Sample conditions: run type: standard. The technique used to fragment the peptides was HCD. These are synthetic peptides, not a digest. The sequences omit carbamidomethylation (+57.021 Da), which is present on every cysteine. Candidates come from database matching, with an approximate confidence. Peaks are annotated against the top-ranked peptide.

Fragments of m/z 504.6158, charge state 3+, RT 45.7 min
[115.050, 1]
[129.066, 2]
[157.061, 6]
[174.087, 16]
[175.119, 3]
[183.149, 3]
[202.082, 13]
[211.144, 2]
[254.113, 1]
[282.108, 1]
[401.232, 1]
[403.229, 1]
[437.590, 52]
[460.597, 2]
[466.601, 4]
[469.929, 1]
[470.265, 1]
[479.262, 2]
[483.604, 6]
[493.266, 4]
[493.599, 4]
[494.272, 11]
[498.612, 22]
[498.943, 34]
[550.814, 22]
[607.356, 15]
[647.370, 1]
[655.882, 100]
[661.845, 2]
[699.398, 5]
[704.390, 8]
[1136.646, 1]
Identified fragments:
y1 175.119
y3 403.229
y6^2 401.232
y7^2 494.272
y8^2 550.814
y9^2 607.356
y10^2 655.882
y10^3 437.590
y11^2 699.398
y11^3 466.601
b2 202.082
y10-NH3^2 647.370
b3-NH3 282.108
a2 174.087
precursor-H2O^3 498.612
precursor-NH3^3 498.943
internal-PI-CO 183.149
internal-PI 211.144
Potential peptides:
1. NSPIIWRELLDR - confident, 99%
Modified residues: none
Theoretical neutral mass: 1510.8256 Da
Matched intensity: 88%
Backbone bonds with an ion: 8 of 11